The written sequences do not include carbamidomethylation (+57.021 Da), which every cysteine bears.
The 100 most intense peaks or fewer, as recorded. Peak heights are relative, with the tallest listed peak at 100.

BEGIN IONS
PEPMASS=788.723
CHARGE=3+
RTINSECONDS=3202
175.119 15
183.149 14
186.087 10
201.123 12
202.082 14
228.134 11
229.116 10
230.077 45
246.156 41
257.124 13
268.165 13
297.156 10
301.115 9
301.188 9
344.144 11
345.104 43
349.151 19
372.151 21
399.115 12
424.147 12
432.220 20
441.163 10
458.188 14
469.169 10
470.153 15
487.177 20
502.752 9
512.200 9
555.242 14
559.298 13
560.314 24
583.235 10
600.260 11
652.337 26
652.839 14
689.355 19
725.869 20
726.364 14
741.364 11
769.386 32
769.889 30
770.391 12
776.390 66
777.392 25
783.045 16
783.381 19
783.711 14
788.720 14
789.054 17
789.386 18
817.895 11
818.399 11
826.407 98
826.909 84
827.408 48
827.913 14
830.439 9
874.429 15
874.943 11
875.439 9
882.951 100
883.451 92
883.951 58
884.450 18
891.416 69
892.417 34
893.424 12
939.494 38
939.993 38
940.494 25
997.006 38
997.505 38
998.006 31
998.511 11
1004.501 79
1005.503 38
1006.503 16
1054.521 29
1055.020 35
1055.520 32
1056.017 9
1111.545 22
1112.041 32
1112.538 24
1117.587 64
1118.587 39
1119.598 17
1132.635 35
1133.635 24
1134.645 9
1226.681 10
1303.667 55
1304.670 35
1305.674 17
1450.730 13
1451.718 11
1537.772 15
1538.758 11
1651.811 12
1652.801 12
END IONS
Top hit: AANDDLLNSFWLLDSEKGEAR, 0.99
Modified residues: none
Monoisotopic mass: 2363.1394 Da
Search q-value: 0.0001
Observed mass: 2363.147 Da
Annotation: 175.12 y1+, 186.09 AN internal, 201.12 DL-CO internal, 202.08 NS internal, 228.13 LN internal, 229.12 DL internal, 230.08 ND internal, 246.16 y2+, 257.12 b3+, 301.12 AND internal, 344.14 DDL internal, 345.10 NDD internal, 349.15 NSF internal, 372.15 b4+, 432.22 y4+, 458.19 NDDL internal, 469.17 b5-H2O+, 470.15 b5-NH3+, 487.18 b5+, 502.75 y9++, 559.30 y10++, 560.31 y5+, 583.24 b6-NH3+, 600.26 b6+, 652.34 y11++, 652.84 y11++ 13C, 689.36 y6+, 725.87 y12++, 741.36 y19+++, 769.39 y13++, 769.89 y13++ 13C, 770.39 y13++ 13C2, 776.39 y7+, 777.39 y7+ 13C, 783.05 precursor-NH3+++, 783.38 precursor-NH3+++ 13C, 783.71 precursor-NH3+++ 13C2, 788.72 precursor+++, 789.05 precursor+++ 13C, 789.39 precursor+++ 13C2, 817.90 y14-NH3++, 818.40 y14-NH3++ 13C, 826.41 y14++, 826.91 y14++ 13C, 827.41 y14++ 13C2, 827.91 y14++ 13C3, 874.43 y15-NH3++, 882.95 y15++, 883.45 y15++ 13C, 883.95 y15++ 13C2, 884.45 y15++ 13C3, 891.42 y8+, 892.42 y8+ 13C, 893.42 y8+ 13C2, 939.49 y16++, 939.99 y16++ 13C, 940.49 y16++ 13C2, 997.01 y17++, 997.51 y17++ 13C, 998.01 y17++ 13C2, 998.51 y17++ 13C3, 1004.50 y9+, 1005.50 y9+ 13C, 1006.50 y9+ 13C2, 1054.52 y18++, 1055.02 y18++ 13C, 1055.52 y18++ 13C2, 1056.02 y18++ 13C3, 1111.55 y19++, 1112.04 y19++ 13C, 1112.54 y19++ 13C2, 1117.59 y10+, 1118.59 y10+ 13C, 1119.60 y10+ 13C2, 1303.67 y11+, 1304.67 y11+ 13C, 1305.67 y11+ 13C2, 1450.73 y12+, 1537.77 y13+, 1651.81 y14+, 1652.80 y14+ 13C

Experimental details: Sample conditions: method: data-dependent acquisition. Digestion of the proteins employed trypsin. Fragmentation mode: HCD.